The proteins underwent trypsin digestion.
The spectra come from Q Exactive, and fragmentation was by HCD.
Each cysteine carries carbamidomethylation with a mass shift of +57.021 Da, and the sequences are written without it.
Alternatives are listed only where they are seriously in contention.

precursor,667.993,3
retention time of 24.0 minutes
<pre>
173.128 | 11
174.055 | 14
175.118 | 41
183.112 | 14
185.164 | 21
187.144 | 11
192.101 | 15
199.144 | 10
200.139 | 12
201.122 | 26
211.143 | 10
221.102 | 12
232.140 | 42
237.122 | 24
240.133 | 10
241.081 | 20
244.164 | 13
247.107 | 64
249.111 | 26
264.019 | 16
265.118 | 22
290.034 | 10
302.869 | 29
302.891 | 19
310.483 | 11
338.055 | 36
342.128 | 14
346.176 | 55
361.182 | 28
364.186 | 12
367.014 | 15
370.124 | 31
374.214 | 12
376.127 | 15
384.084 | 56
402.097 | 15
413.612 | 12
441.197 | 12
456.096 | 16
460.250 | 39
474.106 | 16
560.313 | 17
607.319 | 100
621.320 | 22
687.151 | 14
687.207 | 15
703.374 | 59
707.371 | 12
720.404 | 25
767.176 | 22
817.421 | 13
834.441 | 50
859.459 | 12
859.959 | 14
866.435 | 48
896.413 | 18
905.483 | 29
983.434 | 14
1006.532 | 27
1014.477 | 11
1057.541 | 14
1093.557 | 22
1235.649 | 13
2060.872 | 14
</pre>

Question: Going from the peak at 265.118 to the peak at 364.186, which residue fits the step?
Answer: Taking the difference yields 99.068, in agreement with valine (V), residue mass 99.068.

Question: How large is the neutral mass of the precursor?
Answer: Taking the proton mass 1.00728 off the m/z and then multiplying by 3 gives 2000.957 Da.

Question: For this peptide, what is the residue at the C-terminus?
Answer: It is arginine (R).

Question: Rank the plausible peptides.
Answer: YTVVAGGNM[Oxidation]STANLFVEGR
Estimated confidence: 99%
Competing matches: n/a

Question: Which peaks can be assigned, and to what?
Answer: 173.128 internal TV-CO, 175.118 y1, 183.112 internal TV-H2O, 199.144 internal VV, 201.122 internal TV, 232.140 y2, 237.122 a2, 247.107 b2-H2O, 265.118 b2, 346.176 b3-H2O, 361.182 y3, 364.186 b3, 376.127 internal GGNM[Oxidation], 460.250 y4, 607.319 y5, 703.374 y6-NH3, 720.404 y6, 817.421 y7-NH3, 834.441 y7, 905.483 y8, 1006.532 y9, 1093.557 y10

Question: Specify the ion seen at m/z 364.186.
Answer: That peak, m/z 364.186, is b3: the first 3 residues (YTV), charge 1+.